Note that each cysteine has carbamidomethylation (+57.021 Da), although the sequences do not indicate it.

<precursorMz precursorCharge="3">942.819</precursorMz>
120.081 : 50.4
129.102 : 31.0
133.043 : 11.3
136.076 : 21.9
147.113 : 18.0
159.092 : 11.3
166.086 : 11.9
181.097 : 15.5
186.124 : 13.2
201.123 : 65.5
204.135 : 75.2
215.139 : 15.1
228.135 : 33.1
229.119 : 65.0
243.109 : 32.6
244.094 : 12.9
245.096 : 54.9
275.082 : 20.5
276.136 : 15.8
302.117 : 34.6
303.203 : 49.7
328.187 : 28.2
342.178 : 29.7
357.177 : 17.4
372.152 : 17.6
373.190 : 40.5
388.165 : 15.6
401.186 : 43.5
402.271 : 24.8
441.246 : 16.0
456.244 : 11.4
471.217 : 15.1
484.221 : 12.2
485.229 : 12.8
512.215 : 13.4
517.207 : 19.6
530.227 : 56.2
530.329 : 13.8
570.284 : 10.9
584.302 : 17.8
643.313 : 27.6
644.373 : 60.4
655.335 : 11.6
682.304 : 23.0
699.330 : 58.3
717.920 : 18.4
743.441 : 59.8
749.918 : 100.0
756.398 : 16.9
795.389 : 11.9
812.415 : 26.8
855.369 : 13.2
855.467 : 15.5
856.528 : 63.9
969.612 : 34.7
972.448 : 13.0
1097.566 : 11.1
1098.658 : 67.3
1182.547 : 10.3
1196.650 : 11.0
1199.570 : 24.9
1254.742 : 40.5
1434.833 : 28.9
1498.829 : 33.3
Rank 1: DIVQNEICNLEPM(ox)GVEILVNQVVGK
Estimated probability: 0.99
Modifications: oxidation on M13
Matched intensity: 83%
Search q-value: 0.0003
Precursor neutral mass: 2825.435 Da
Assigned peaks:
m/z 129.10: y1-H2O
m/z 133.04: imm C(cam)
m/z 147.11: y1
m/z 186.12: y2-H2O
m/z 201.12: a2
m/z 204.14: y2
m/z 228.14: int VQ
m/z 229.12: b2
m/z 243.11: int QN
m/z 244.09: int NE
m/z 245.10: int PM(ox)
m/z 275.08: int CN
m/z 302.12: int PM(ox)G
m/z 303.20: y3
m/z 328.19: b3
m/z 342.18: int VQN
m/z 357.18: int NEI
m/z 372.15: int QNE
m/z 388.17: int ICN
m/z 401.19: int PM(ox)GV
m/z 402.27: y4
m/z 441.25: int VNQV
m/z 456.24: b4
m/z 471.22: int VQNE
m/z 517.21: int NEIC
m/z 530.23: int PM(ox)GVE
m/z 530.33: y5
m/z 570.28: b5
m/z 643.31: int PM(ox)GVEI
m/z 644.37: y6
m/z 682.30: b6-NH3
m/z 699.33: b6
m/z 717.92: y14-CH4SO++
m/z 743.44: y7
m/z 749.92: y14++
m/z 795.39: b7-NH3
m/z 812.42: b7
m/z 856.53: y8
m/z 969.61: y9
m/z 972.45: b8
m/z 1098.66: y10
m/z 1182.55: b10-NH3
m/z 1199.57: b10
m/z 1254.74: y12
m/z 1434.83: y14-CH4SO
m/z 1498.83: y14

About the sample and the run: Protease for the digest: trypsin. The instrument in this experiment was Orbitrap Exploris 480; ions were fragmented by HCD.